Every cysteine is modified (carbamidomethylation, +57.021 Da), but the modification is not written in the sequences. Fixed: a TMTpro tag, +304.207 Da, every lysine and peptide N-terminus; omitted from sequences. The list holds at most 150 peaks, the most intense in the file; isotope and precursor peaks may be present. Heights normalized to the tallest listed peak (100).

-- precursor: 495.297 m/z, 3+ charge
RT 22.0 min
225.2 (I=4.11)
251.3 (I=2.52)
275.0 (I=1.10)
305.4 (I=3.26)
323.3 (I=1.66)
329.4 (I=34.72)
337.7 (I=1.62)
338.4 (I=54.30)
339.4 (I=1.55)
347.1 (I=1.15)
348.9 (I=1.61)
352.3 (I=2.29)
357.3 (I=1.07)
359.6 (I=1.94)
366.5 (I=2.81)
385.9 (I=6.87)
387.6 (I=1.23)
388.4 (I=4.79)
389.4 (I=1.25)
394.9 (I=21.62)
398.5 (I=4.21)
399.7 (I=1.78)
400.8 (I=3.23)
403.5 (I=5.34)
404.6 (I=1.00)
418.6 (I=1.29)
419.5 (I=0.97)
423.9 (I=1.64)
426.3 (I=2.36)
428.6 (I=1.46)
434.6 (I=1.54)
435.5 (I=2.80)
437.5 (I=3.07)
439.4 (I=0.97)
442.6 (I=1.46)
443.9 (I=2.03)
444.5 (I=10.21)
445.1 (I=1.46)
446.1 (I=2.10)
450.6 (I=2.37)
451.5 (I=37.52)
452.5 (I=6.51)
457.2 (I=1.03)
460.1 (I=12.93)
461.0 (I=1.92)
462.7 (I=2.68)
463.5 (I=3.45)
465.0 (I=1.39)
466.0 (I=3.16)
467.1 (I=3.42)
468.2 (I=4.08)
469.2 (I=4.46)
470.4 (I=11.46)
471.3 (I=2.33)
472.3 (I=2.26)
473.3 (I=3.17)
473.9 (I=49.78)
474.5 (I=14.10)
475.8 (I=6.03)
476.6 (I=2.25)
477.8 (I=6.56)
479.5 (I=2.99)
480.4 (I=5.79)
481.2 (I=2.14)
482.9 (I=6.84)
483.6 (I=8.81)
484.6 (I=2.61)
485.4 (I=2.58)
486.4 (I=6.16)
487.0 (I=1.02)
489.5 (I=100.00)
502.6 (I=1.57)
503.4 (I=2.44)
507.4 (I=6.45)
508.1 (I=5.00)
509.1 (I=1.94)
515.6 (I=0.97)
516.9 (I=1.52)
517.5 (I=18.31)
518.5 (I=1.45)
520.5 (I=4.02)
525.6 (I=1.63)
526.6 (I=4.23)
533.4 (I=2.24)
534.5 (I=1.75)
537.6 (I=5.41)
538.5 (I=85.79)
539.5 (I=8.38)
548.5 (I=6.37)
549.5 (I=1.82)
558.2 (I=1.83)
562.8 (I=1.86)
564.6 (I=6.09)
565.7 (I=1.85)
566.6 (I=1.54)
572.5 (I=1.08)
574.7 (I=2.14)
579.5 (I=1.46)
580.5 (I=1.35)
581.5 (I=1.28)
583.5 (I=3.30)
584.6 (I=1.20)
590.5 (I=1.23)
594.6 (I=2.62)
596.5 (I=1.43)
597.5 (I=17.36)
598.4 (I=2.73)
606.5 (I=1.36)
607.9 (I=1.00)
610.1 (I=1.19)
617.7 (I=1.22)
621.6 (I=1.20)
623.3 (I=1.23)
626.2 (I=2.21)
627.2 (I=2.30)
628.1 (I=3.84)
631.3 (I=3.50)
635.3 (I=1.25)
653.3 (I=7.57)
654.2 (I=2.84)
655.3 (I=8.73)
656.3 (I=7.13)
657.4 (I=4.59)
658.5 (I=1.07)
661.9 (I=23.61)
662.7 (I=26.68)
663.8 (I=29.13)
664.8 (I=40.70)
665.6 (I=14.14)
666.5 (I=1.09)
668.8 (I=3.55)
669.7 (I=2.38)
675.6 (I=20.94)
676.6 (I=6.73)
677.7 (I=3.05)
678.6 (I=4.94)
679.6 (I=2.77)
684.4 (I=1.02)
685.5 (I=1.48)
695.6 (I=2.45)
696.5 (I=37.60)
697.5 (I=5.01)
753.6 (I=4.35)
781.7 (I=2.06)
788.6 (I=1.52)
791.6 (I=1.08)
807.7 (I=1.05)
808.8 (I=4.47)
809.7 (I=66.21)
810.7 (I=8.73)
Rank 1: YEVIHSK (99%)
Modifications: only the fixed ones
Molecular formula: C56[13C]14H112N12[15N]4O18
Theoretical neutral mass: 1482.8692 Da
Intensity explained: 51%
Bond coverage: 5 of 6
Protein: PHD finger protein 3 (PHF3, Q92576)
Residues: 514-520
Order not shown by the fragments: Y1-E2
Annotated peaks: 338.4 = y3^2 | 394.9 = y4^2 | 444.5 = y5^2 | 451.5 = y1 | 452.5 = y1+i | 473.9 = b5^2 | 489.5 = precursor-18^3 | 517.5 = b6^2 | 538.5 = y2 | 539.5 = y2+i | 597.5 = b2 | 598.4 = b2+i | 675.6 = y3 | 676.6 = y3+i | 696.5 = b3 | 697.5 = b3+i | 809.7 = b4 | 810.7 = b4+i

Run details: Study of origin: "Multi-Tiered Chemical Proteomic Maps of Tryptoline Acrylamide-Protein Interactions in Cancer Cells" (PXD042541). The analysed material came from Homo sapiens. Human cancer cells treated with alkynylated stereoprobes; labelled proteins enriched and analysed by multiplexed chemoproteomic LC-MS/MS on Orbitrap Fusion/Eclipse. The sample: strain: Ramos; material: cells. The protease used was trypsin. The fragments were produced by CID. Fragment tolerance: 0.5 m/z.